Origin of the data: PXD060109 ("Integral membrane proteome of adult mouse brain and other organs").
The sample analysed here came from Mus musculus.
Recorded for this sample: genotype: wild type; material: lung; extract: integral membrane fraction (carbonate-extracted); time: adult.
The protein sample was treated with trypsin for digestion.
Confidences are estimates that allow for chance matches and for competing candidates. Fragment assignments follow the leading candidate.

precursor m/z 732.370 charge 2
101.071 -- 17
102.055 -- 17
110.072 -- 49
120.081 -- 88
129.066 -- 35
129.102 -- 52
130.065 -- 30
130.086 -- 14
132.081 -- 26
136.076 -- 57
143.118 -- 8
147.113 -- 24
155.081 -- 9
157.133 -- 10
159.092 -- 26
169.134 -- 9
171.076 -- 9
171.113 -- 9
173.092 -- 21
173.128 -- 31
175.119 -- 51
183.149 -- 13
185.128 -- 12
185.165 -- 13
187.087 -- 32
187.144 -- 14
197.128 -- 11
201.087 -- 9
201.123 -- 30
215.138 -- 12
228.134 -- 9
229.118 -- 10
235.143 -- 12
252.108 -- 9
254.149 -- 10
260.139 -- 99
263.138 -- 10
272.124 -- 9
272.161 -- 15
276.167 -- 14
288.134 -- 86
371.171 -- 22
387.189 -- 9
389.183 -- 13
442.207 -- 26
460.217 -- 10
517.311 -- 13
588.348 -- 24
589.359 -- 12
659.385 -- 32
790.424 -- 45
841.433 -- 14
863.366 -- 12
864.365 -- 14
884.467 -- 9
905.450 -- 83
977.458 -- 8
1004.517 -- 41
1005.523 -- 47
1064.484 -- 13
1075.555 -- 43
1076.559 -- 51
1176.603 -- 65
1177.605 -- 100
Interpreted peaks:
- 175.119: y1
- 276.167: y2
- 517.311: y4
- 588.348: y5
- 659.385: y6
- 790.424: y7
- 905.450: y8
- 1004.517: y9
- 1075.555: y10
- 1176.603: y11
- 288.134: b2
- 389.183: b3
- 460.217: b4
- 371.171: b3-H2O
- 442.207: b4-H2O
- 260.139: a2
- 143.118: int AV-CO
- 155.081: int TA-H2O
- 171.113: int AV
- 173.092: int TA
- 187.144: int IT-CO
- 197.128: int IT-H2O
- 215.138: int IT
- 254.149: int TAV-H2O
- 272.161: int TAV
- 387.189: int TAVD
- 101.071: immonium Q
- 159.092: immonium W
- 1005.523: y9 iso1
- 1076.559: y10 iso1
Peptide candidates: {"TWTAVDMAAQITR": "99%"}
Modified residues: none
Molecular formula: C63H102N18O20S
Calculated mass: 1462.7238 Da
Explained intensity: 54%
Bonds covered: 10 of 12
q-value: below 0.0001
Neutral mass: 1462.725 Da
Stretches of unproven order: T1-W2, Q10-I11